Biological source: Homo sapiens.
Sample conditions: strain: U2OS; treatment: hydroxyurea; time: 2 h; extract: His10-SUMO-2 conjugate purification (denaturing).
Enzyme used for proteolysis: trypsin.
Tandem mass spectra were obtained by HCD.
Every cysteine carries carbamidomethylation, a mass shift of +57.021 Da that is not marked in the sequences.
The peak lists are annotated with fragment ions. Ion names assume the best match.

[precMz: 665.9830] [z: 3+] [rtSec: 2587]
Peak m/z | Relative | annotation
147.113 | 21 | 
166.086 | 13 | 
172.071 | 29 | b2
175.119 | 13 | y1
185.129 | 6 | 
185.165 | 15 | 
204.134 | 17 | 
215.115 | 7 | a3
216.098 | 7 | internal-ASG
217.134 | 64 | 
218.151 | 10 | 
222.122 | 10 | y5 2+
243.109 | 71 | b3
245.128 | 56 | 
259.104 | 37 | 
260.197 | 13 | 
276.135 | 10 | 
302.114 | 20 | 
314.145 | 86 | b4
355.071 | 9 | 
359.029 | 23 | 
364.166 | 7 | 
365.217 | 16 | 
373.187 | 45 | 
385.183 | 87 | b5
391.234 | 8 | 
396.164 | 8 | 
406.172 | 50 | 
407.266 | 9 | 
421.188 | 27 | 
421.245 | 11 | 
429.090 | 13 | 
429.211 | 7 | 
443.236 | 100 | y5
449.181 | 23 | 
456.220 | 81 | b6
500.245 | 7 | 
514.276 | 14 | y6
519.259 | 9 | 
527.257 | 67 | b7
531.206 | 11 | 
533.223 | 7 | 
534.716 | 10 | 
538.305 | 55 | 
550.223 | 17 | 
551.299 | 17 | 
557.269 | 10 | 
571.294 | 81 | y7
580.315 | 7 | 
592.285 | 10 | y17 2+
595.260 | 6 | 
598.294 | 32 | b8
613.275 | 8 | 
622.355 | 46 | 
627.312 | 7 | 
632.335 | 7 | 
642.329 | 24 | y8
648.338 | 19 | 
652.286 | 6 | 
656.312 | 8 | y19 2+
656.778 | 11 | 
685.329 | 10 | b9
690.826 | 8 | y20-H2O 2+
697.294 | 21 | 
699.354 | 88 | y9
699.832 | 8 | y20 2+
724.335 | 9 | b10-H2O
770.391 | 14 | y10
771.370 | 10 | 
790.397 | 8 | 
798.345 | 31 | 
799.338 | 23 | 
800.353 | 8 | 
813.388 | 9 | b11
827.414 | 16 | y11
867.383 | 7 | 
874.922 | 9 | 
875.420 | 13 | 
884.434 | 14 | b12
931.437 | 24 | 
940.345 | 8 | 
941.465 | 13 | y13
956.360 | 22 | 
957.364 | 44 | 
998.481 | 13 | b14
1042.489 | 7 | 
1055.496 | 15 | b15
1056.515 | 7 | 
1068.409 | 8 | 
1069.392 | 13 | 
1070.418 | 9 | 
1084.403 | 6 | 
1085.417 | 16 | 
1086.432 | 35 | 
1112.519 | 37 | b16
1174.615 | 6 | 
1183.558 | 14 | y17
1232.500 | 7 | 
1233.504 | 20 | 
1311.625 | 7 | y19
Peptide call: (carb)-GAAAAAAASGAAGGGGGGAGAGAPGGGR
Reliability: 99%
Runners-up: none
PTMs: carbamylation on the N-terminus; Chemical formula: C77H126N32O31; Theoretical neutral mass: 1994.9267 Da; Mass error: +0.2 ppm; Bond coverage: 21 of 27; Protein's organism: Homo sapiens